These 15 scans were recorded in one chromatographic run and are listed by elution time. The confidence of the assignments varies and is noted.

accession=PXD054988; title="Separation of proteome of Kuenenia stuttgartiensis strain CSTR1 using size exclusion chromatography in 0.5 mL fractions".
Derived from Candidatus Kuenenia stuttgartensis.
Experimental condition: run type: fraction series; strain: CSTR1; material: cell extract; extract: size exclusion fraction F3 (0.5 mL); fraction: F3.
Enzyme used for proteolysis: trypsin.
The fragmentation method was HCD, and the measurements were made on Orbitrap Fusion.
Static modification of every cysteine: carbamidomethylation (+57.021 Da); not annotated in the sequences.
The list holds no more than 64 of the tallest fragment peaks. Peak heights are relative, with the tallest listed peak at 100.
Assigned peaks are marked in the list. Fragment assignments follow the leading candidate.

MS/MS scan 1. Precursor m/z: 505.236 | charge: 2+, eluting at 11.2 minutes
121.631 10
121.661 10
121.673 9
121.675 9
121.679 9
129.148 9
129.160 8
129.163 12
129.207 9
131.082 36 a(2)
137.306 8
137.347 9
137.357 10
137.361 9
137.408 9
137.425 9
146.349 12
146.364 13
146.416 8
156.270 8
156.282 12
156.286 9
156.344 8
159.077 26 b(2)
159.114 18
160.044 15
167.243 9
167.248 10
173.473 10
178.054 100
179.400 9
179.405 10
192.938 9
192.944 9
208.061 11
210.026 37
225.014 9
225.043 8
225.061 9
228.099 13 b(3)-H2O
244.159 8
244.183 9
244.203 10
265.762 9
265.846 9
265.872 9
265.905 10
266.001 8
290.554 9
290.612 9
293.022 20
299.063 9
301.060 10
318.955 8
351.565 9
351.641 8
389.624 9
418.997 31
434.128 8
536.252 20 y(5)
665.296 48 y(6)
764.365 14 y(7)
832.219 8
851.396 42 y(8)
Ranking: {"SASVESCAAK": "70%"}
Observed mass: 1008.457 Da

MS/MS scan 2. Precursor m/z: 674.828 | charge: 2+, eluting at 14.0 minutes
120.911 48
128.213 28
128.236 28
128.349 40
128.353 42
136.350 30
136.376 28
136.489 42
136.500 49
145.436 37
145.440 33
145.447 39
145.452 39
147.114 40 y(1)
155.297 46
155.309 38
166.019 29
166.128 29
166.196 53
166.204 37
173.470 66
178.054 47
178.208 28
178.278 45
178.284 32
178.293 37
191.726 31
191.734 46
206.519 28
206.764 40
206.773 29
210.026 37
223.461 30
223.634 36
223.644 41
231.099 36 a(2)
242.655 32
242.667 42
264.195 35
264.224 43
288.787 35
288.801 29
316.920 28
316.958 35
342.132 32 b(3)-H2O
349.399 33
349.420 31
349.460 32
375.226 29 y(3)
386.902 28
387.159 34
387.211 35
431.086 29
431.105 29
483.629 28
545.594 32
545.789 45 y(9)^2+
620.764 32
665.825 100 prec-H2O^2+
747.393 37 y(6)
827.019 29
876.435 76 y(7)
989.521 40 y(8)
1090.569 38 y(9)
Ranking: {"EETLEKEDVEK": "90%"}
Mods: none
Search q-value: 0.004
Protein match: ATP-dependent zinc metalloprotease FtsH (FtsH, Q1Q1P0)
Residues: 622-632
Observed mass: 1347.641 Da

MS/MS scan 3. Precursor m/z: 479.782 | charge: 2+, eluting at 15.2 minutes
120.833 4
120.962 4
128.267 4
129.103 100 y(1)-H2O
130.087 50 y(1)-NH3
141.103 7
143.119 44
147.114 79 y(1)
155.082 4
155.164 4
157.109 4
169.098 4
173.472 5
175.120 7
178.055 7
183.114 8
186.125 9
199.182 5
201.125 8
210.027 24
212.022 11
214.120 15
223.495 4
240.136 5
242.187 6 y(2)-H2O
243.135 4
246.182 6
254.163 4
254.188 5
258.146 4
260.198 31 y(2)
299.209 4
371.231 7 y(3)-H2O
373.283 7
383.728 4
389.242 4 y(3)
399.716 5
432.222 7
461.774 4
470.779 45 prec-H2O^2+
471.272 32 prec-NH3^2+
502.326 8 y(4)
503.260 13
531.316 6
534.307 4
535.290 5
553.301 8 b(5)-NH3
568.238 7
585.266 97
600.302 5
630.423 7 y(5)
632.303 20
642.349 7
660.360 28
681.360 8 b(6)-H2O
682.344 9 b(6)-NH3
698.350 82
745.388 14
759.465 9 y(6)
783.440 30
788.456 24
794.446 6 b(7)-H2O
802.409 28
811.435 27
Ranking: {"QAEKLELK": "98%"}
Mods: none
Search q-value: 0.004
Protein match: Large ribosomal subunit protein bL33 (rpmG2, A0A2C9CI84)
Residues: 25-32
Observed mass: 957.549 Da

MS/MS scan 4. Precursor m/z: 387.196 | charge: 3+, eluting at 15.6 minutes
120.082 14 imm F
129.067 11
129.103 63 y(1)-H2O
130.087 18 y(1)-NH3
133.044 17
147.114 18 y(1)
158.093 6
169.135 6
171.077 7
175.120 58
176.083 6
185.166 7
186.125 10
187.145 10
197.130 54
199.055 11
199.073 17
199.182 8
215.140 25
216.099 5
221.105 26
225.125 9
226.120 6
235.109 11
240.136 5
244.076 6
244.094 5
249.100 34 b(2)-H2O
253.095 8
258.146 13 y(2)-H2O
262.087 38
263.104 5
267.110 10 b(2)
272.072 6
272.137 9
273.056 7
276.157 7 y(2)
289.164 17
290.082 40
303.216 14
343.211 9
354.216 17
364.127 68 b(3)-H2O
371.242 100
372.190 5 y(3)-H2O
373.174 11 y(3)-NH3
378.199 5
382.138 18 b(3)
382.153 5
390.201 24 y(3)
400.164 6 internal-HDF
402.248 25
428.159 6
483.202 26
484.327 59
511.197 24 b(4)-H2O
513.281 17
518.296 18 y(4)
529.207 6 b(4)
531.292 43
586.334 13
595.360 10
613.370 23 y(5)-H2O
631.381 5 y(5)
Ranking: {"EHDFIKNEK": "99%"}
Mods: none
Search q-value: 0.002
Protein match: Putative cytochrome c (CII) (cyt_C2, Q1PZB6)
Residues: 44-52
Observed mass: 1158.566 Da

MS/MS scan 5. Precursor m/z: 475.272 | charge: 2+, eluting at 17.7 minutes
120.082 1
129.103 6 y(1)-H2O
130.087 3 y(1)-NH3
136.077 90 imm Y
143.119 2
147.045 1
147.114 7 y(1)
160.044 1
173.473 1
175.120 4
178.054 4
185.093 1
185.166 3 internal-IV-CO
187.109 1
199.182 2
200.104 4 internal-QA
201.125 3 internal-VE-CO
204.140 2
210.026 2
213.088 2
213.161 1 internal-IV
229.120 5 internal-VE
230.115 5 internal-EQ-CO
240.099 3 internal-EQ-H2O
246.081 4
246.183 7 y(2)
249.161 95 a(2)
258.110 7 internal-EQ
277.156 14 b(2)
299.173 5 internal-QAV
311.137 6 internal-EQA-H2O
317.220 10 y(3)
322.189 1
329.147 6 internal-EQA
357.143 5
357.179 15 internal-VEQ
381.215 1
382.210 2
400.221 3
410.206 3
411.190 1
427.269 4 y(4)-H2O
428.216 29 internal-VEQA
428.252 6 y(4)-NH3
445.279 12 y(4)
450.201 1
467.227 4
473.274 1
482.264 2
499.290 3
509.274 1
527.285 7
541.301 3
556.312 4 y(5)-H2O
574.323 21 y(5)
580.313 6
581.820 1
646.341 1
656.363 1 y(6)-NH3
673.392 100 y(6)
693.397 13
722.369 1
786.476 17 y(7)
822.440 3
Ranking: {"YIVEQAVK": "99%"}
Mods: none
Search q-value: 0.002
Protein match: Putative aspartate transaminase (KsCSTR_47660, A0A6G7GXV2)
Residues: 193-200
Observed mass: 948.529 Da

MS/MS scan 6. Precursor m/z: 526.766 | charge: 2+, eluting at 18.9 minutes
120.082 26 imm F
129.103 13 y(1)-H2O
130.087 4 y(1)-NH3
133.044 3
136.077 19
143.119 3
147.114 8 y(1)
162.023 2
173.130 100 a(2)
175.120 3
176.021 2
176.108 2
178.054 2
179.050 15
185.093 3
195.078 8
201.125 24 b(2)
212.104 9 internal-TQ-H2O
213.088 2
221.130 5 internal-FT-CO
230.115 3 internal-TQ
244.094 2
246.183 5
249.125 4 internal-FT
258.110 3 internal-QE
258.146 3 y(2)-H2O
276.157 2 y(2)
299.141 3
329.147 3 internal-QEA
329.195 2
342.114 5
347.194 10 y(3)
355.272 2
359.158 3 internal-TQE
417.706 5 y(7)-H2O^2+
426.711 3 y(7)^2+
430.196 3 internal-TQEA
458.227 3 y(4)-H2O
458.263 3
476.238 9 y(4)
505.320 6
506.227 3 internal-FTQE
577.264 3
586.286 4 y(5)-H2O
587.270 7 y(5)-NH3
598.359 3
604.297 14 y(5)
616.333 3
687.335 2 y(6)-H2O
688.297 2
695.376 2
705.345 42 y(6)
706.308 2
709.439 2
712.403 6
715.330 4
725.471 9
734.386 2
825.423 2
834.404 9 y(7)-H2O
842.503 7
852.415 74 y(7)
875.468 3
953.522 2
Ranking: {"SLFTQEAEK": "99%"}
Mods: none
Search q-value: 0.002
Protein match: Transcription elongation factor GreA (greA, Q1PYP5)
Residues: 336-344
Observed mass: 1051.517 Da

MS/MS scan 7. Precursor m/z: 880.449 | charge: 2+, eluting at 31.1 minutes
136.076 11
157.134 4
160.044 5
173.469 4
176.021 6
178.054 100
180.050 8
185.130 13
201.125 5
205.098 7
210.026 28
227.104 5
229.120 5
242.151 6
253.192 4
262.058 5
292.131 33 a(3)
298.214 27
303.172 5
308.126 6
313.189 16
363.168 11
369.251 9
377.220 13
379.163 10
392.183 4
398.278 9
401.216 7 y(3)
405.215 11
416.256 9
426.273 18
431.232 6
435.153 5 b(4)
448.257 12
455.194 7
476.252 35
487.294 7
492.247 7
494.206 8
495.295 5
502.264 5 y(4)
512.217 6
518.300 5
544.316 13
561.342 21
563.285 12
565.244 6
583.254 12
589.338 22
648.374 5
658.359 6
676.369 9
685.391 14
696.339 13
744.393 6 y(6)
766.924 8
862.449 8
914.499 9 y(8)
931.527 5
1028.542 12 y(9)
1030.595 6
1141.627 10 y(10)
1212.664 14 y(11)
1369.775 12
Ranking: {"GDFDIALNGIEITPER": "90%"}
Mods: none
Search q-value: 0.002
Protein match: Putative glutamine transport system permease protein GlnP (yecS, A0A2C9CKT1)
Residues: 100-115
Observed mass: 1758.883 Da

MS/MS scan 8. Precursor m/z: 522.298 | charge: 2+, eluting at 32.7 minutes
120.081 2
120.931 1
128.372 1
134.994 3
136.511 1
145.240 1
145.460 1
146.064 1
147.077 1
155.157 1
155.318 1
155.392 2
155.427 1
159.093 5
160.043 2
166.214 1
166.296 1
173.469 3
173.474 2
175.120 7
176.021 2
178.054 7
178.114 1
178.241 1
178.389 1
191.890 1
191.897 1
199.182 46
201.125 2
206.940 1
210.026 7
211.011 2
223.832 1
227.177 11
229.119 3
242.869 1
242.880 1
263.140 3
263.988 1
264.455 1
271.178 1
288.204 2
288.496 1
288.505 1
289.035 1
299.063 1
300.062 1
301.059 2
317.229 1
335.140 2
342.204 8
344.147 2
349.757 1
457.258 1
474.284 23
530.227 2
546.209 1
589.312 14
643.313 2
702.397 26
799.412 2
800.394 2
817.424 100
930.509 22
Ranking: no confident match
Observed mass: 1042.581 Da

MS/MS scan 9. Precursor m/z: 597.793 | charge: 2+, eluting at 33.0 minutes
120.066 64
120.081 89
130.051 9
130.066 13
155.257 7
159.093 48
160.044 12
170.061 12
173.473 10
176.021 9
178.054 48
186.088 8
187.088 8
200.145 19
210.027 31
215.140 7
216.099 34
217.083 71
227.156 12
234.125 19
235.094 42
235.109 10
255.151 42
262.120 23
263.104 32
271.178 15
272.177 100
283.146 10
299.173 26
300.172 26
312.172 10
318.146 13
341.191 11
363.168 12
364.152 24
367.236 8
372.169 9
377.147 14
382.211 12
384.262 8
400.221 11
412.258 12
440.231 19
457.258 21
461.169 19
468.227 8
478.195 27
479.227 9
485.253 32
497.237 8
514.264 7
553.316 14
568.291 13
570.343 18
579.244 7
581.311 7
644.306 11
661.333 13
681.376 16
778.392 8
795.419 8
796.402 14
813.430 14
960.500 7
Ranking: no peptide assigned
Observed mass: 1193.571 Da

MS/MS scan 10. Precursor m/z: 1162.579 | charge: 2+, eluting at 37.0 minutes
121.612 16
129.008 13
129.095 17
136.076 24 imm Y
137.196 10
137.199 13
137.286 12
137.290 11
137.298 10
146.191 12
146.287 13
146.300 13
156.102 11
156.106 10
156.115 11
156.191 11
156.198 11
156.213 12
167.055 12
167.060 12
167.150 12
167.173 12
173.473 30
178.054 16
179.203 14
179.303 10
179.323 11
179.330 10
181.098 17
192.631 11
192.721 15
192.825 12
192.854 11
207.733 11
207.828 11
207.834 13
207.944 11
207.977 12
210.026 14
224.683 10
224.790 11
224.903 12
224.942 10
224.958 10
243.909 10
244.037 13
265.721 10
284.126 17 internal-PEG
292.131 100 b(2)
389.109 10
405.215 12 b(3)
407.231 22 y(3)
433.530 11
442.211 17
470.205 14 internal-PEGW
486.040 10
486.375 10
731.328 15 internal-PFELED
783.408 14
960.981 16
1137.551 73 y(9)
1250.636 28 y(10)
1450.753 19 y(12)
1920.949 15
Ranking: {"YQIPEGWSILPFELEDPYK": "90%"}
Mods: none
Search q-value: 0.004
Observed mass: 2323.143 Da

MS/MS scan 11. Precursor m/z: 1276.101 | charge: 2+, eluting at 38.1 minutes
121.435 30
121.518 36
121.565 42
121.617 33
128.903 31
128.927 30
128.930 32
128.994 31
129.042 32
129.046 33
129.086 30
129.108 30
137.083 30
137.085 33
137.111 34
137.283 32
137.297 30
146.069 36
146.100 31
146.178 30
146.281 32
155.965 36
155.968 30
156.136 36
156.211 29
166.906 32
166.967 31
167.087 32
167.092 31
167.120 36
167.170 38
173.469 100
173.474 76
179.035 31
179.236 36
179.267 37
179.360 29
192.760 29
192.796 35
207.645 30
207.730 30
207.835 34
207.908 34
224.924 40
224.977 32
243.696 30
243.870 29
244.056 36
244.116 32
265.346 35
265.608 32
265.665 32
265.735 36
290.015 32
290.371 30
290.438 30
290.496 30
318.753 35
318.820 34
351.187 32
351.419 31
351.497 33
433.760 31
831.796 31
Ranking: none found
Observed mass: 2550.187 Da

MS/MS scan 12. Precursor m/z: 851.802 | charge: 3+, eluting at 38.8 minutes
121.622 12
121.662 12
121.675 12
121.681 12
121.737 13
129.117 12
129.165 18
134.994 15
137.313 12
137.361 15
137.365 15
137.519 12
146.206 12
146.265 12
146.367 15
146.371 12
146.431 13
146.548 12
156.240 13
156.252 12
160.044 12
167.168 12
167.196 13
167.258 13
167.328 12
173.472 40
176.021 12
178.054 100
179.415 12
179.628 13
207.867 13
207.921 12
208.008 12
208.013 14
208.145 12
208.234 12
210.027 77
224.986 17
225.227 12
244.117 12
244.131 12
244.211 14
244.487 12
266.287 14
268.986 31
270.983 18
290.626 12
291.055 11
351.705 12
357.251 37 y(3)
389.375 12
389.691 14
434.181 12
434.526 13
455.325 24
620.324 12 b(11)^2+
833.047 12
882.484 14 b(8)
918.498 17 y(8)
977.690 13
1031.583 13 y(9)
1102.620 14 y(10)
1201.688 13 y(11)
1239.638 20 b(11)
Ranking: {"LQDRAQGILDEIVALDAFEVPIK": "90%"}
Mods: none
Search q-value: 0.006
Protein match: Putative hydroxylamine oxidoreductase hao (hao, Q1Q5N7)
Residues: 407-429
Observed mass: 2552.384 Da

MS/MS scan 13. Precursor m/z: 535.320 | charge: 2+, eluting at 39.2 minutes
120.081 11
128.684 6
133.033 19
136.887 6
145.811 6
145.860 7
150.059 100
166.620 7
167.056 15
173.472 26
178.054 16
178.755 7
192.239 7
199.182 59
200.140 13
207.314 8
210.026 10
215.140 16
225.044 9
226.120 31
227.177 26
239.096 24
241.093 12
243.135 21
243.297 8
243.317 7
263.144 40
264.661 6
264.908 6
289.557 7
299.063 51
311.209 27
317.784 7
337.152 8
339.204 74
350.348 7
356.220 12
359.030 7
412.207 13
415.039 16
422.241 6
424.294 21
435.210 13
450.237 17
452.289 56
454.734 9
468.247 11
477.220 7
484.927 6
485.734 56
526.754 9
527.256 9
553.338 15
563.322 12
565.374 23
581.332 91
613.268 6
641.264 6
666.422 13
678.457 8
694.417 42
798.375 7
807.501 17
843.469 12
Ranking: unidentified
Observed mass: 1068.625 Da

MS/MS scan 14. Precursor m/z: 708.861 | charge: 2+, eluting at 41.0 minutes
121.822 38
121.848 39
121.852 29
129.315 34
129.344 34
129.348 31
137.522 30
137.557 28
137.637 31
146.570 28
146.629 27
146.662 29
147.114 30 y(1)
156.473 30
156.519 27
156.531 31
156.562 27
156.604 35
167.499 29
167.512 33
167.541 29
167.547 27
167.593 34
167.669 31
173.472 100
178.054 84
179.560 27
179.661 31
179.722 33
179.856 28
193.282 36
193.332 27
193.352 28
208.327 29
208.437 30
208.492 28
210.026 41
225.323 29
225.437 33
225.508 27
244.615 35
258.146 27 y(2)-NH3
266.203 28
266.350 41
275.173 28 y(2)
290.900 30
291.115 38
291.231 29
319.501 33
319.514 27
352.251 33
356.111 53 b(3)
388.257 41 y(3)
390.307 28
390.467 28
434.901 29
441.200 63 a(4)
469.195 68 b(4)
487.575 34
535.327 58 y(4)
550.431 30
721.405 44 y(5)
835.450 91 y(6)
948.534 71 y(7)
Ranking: {"(pyro)-QDEILNWFLQK": "99%"}
Mods: cyclisation to pyroglutamate on the N-terminus
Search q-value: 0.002
Protein match: Histidine--tRNA ligase (hisS, Q1PXT4)
Residues: 425-435
Observed mass: 1415.707 Da

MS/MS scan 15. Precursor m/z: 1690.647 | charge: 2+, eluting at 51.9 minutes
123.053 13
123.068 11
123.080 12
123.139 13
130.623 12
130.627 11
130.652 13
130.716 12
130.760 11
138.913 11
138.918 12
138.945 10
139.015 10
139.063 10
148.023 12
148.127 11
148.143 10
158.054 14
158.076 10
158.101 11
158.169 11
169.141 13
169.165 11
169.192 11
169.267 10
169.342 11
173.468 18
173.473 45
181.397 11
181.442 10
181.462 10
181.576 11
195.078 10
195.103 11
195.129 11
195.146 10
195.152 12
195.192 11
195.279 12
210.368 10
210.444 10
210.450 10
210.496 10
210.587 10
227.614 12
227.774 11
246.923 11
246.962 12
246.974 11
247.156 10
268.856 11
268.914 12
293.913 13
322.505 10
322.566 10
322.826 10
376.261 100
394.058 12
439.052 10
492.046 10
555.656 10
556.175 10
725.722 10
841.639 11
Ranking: not identified
Observed mass: 3379.279 Da